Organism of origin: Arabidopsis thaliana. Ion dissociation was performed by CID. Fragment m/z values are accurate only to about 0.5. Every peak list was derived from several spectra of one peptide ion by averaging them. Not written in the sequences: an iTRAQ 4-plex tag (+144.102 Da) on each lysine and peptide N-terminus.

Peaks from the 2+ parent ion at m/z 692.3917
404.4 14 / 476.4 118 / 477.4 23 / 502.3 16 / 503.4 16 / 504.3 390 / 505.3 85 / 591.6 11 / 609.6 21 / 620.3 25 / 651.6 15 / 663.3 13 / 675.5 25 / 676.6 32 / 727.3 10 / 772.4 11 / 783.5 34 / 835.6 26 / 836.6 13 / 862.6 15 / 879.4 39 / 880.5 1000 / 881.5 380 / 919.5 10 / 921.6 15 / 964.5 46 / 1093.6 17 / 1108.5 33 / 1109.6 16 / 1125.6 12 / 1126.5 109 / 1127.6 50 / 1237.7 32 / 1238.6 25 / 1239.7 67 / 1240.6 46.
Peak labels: 620.3 (y4); 783.5 (y5 +Y); 880.5 (y6 +P); 1126.5 (y8 +FV); 504.3 (b3 +LFV); 835.6 (b6 +PYA); 964.5 (b7 +E); 1093.6 (b8 +E); 1108.5 (y8-H2O); 476.4 (a3); 505.3 (b3 iso1); 836.6 (b6 iso1); 881.5 (y6 iso1); 1127.6 (y8 iso1)
Candidate: LFVPYAEEK, firm
Modifications: only the fixed ones
Share of listed intensity explained: 83%
Organism: Arabidopsis thaliana
Residues the ladder does not order: F2-V3